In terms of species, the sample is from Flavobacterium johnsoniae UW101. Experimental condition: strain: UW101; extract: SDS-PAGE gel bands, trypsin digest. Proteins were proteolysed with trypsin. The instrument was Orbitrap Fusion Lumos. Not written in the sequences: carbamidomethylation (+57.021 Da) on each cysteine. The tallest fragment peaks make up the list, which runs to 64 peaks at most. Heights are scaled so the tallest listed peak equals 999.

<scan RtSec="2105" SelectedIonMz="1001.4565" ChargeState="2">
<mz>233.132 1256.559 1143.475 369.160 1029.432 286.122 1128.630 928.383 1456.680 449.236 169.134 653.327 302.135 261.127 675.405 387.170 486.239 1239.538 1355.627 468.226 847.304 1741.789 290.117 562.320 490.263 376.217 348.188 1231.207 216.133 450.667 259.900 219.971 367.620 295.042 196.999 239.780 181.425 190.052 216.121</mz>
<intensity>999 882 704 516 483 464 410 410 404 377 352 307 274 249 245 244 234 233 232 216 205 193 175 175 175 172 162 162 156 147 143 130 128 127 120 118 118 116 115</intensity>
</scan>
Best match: M[Oxidation]LPGMTVINTCDYNQTK (0.98)
Mods: oxidation on M1
Elemental formula: C83H136N22O29S3
Calculated mass: 2000.9006 Da
Intensity explained: 59%
From protein: Transketolase, central region (Fjoh_0049, A5FNX8)
Position in protein: 135-151
Species: Flavobacterium johnsoniae
Peaks accounted for: a2+ (233.132) | b2+ (261.127) | internal PGM (286.122) | internal GMT (290.117) | y3+ (376.217) | internal PGMT (387.170) | internal PGMTV (486.239) | y4+ (490.263) | y5+ (653.327) | y7+ (928.383) | y8+ (1029.432) | y9+ (1143.475) | y10-NH3+ (1239.538) | y10+ (1256.559) | y11+ (1355.627) | y12+ (1456.680) | y15+ (1741.789)
Likely interfering peptide: VSDLETNNPDQILITNSK/2 at m/z 1001.01, with b3+ (302.135) | y3+ (348.188) | y4+ (449.236) | y5+ (562.320) | y6+ (675.405) | y10+ (1128.630)